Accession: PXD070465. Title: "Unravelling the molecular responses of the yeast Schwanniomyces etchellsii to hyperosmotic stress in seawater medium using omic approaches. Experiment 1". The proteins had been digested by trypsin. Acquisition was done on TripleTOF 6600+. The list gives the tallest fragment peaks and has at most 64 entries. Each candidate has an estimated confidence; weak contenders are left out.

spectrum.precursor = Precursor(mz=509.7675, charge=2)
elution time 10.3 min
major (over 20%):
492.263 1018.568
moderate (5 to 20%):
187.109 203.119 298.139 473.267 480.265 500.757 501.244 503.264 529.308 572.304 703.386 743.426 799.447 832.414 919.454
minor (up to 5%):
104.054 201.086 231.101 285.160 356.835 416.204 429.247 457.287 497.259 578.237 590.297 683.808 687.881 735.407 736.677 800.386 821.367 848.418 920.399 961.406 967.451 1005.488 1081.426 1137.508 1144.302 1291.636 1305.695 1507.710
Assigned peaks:
503.264 → y4
590.297 → y5
703.386 → y6
832.414 → y7
919.454 → y8
187.109 → b2
298.139 → b3-H2O
500.757 → parent-H2O++
501.244 → parent-NH3++
104.054 → Imm-M
Peptide: VSELSPQMK
Match probability: 0.99
Other possibilities: nothing close
Calculated mass: 1017.5165 Da; Explained intensity: 22%; Bond coverage: 5 of 8; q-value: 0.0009